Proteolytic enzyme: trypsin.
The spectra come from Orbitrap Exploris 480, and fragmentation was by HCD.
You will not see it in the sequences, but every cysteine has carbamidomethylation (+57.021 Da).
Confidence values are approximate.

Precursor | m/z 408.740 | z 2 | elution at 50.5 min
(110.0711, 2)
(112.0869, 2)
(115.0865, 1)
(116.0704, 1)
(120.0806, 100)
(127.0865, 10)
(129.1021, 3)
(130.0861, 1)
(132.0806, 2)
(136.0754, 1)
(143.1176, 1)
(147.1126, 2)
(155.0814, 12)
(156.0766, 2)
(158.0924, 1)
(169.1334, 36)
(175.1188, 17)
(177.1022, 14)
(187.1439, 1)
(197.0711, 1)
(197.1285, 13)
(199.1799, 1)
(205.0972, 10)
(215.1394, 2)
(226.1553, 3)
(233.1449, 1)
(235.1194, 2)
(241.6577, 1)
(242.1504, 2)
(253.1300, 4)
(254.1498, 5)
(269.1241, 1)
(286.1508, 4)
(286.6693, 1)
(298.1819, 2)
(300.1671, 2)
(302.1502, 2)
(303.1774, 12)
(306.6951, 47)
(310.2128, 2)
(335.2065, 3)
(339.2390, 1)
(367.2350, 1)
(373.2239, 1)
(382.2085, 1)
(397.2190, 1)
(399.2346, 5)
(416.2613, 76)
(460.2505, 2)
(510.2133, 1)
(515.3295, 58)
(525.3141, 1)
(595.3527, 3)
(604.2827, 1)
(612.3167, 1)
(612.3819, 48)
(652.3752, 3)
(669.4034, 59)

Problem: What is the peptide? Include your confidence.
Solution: FGPVLQR (prob. 99%)

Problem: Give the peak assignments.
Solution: [(120.0806, "imm(F)"), (416.2613, "y3"), (669.4034, "y6"), (515.3295, "y4"), (612.3819, "y5"), (306.6951, "y5^2"), (169.1334, "internal PV-CO"), (175.1188, "y1"), (177.1022, "a2"), (197.1285, "internal PV"), (155.0814, "internal GP"), (303.1774, "y2"), (205.0972, "b2"), (127.0865, "internal GP-CO"), (254.1498, "internal GPV"), (399.2346, "y3-NH3"), (286.1508, "y2-NH3"), (595.3527, "y5-NH3"), (335.2065, "y6^2"), (652.3752, "y6-NH3"), (310.2128, "internal PVL"), (302.1502, "b3"), (298.1819, "y5-NH3^2"), (242.1504, "internal LQ"), (112.0869, "imm(R-NH3)"), (367.2350, "internal GPVL"), (158.0924, "y1-NH3")]

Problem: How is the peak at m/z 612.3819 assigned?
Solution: The annotation at m/z 612.3819 is y5, which stands for the last 5 residues (PVLQR), charge 1+.